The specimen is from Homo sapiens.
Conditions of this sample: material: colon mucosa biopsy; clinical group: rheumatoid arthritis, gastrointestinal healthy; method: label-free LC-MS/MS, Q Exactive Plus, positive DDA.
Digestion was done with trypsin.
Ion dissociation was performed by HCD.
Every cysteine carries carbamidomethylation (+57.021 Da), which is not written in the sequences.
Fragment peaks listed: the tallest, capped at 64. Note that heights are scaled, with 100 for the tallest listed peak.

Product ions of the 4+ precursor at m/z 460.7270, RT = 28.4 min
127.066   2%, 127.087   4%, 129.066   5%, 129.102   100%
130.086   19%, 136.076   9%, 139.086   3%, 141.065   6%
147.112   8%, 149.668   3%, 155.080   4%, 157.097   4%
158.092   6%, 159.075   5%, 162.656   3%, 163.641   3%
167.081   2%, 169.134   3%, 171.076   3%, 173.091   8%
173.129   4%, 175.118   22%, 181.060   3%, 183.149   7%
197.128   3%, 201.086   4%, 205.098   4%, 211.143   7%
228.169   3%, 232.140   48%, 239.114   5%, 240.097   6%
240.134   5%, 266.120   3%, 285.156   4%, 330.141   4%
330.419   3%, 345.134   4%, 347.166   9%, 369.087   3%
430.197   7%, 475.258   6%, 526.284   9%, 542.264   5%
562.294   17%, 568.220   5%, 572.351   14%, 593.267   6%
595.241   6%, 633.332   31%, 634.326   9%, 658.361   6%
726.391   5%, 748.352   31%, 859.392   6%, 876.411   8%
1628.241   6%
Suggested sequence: VKQQFMTTQDASKDGR (confidence 90%)
Modifications: none | Elemental formula: C76H126N24O27S | Monoisotopic mass: 1838.8945 Da | Explained intensity: 39% | Source protein: Secretagogin (SCGN, O76038) | Location: 62-77 | Protein's organism: Homo sapiens | Measured neutral mass: 1838.879 Da | Residues the ladder does not order: V1-K2, Q3-T8
Peak labels: y1+ = 175.12, y2+ = 232.14, y3+ = 347.17, y4+ = 475.26, y5+ = 562.29, y6+ = 633.33, y7+ = 748.35, y8+ = 876.41, b2+ = 228.17, y1-NH3+ = 158.09, y3-NH3+ = 330.14, y8-NH3+ = 859.39, y8-NH3++ = 430.20, b2-NH3+ = 211.14